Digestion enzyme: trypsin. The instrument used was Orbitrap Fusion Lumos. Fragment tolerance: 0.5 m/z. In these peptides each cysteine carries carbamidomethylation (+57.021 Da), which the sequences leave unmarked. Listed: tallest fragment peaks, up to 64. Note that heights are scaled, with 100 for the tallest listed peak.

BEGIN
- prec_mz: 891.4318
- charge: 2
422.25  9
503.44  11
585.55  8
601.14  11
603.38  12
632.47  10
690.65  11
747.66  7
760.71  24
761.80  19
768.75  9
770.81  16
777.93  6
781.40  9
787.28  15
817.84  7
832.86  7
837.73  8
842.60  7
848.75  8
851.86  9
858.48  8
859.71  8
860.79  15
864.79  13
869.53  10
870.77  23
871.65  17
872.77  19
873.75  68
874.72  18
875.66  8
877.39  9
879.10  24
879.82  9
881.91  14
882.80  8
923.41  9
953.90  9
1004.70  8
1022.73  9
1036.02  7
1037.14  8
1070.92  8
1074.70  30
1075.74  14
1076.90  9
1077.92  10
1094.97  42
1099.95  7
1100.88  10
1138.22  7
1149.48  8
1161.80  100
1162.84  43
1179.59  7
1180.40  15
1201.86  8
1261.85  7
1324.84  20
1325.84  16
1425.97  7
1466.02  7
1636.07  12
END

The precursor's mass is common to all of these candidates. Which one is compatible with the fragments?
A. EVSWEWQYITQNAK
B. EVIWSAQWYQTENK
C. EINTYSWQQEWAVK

The answer is C. How many b and y ions does each candidate match? 3 for A, 1 for B and 11 for C.

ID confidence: confident
Explained peaks:
503.44 → y4+
603.38 → b5-H2O+
632.47 → y5+
690.65 → b6-H2O+
760.71 → y6+
770.81 → y12++
1004.70 → b8-H2O+
1022.73 → b8+
1074.70 → y8+
1075.74 → y8+ isotope
1161.80 → y9+
1162.84 → y9+ isotope
1261.85 → b10-H2O+
1324.84 → y10+
1325.84 → y10+ isotope
1425.97 → y11+
1466.02 → b11+
1636.07 → b13+ or y13-NH3+